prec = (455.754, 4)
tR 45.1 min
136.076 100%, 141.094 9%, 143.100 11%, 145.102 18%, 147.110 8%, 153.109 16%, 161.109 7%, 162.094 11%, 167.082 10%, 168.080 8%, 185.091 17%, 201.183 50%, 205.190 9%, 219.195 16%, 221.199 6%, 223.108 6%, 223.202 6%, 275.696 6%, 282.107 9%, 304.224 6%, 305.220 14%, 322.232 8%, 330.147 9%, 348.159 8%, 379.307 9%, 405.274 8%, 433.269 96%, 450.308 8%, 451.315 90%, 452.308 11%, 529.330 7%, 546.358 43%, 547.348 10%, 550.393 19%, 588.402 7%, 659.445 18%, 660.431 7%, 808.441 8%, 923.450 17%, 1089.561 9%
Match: (+304.21)-QLIC(+45.99)DPSYVK(+304.21)
How sure: near certain
Modified residues: an iTRAQ 8-plex tag on the N-terminus, methylthio (MMTS) blocking on C4 and an iTRAQ 8-plex tag on K10
Molecular formula: C67[13C]14H134N18[15N]2O22S2
Calculated mass: 1818.9833 Da
Protein match: Rab GDP dissociation inhibitor beta (GDI2, P50395)
Protein positions: 279-288
Taxon: Homo sapiens
Observed mass: 1818.987 Da
Peak identities: {"136.08": "immonium Y", "433.27": "b1", "451.32": "y1", "546.36": "b2", "550.39": "y2", "659.45": "b3", "923.45": "b5", "185.09": "int. PS", "167.08": "int. PS-18", "808.44": "b4", "405.27": "a1", "529.33": "b2-17", "275.70": "y2^2"}

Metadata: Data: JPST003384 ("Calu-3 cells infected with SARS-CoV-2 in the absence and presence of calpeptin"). The sample comes from Homo sapiens. The sample: strain: Calu-3; material: cells. Digested with trypsin. Measured on TripleTOF 5600.